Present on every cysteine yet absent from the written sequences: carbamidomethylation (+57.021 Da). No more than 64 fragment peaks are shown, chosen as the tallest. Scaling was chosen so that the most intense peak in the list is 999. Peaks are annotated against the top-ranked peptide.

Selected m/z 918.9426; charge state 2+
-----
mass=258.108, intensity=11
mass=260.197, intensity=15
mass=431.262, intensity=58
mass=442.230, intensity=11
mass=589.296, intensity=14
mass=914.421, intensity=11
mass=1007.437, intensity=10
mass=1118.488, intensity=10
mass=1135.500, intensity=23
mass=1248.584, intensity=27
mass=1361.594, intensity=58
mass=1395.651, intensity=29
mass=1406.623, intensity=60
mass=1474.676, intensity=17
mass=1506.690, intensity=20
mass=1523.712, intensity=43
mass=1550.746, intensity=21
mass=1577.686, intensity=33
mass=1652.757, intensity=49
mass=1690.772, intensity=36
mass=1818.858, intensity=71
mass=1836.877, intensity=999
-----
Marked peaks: 1836.877: precursor, 1406.623: b11, 431.262: y4, 1652.757: y13, 1523.712: y12, 1690.772: b14, 1577.686: b13, 1395.651: y11, 1248.584: y10, 1135.500: y9, 1506.690: y12-NH3, 260.197: y2, 589.296: b5, 442.230: b4, 1007.437: y8
Match: ALEQFLQEYFDGNLK with a sodium ion in place of a proton (+21.982 Da) (unlocalised)
Conf.: fairly confident
Protein: Protein disulfide-isomerase A3 (Pdia3, P27773) | Location: 348-362 | Taxon: Mus musculus

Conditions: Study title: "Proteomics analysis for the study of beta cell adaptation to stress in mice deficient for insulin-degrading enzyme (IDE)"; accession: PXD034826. The biological material was derived from Mus musculus. Digestion of the proteins employed trypsin. The mass spectrometer used for acquisition was timsTOF. Fragments with a clear isotope pattern were recalculated as singly charged ions.